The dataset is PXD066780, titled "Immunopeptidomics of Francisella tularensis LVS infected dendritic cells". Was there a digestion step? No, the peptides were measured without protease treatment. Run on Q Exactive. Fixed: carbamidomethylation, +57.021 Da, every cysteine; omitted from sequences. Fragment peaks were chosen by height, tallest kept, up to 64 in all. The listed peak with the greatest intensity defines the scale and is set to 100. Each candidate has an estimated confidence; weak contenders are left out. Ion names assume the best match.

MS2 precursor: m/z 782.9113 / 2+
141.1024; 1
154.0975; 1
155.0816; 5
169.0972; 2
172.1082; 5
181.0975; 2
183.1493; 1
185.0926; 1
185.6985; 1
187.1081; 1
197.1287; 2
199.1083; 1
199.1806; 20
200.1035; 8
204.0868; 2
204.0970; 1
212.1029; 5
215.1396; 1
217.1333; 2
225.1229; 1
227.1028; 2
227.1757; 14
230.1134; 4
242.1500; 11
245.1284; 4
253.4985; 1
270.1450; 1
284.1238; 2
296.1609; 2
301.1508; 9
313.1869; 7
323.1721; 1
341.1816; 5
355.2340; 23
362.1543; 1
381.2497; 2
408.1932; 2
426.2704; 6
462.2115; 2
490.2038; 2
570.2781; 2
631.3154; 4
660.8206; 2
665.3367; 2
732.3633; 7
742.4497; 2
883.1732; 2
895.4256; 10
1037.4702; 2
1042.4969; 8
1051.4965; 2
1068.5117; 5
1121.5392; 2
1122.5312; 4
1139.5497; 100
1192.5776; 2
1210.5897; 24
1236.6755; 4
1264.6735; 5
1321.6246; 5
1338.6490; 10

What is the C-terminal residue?
It is alanine (A).

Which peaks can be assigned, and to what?
141.1024 is int. AP-CO, 169.0972 is int. AP, 172.1082 is int. QA-CO, 185.0926 is int. SP, 199.1806 is a2, 200.1035 is int. QA, 204.0970 is y2, 212.1029 is int. PN, 217.1333 is int. PF-CO, 227.1757 is b2, 242.1500 is int. LQ, 245.1284 is int. PF, 284.1238 is y3-NH3, 301.1508 is y3, 313.1869 is int. LQA, 355.2340 is b3, 408.1932 is int. PFY, 426.2704 is b4, 570.2781 is y10^2+, 631.3154 is y6, 660.8206 is y12-H2O^2+, 665.3367 is int. PFYTR, 732.3633 is y7, 895.4256 is y8, 1042.4969 is y9, 1121.5392 is y10-H2O, 1122.5312 is y10-NH3, 1139.5497 is y10, 1192.5776 is y11-H2O, 1210.5897 is y11, 1236.6755 is a11, 1264.6735 is b11, 1321.6246 is y12-NH3, 1338.6490 is y12

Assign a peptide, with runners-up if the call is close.
ILQAPFYTRSSPNA
ID confidence: high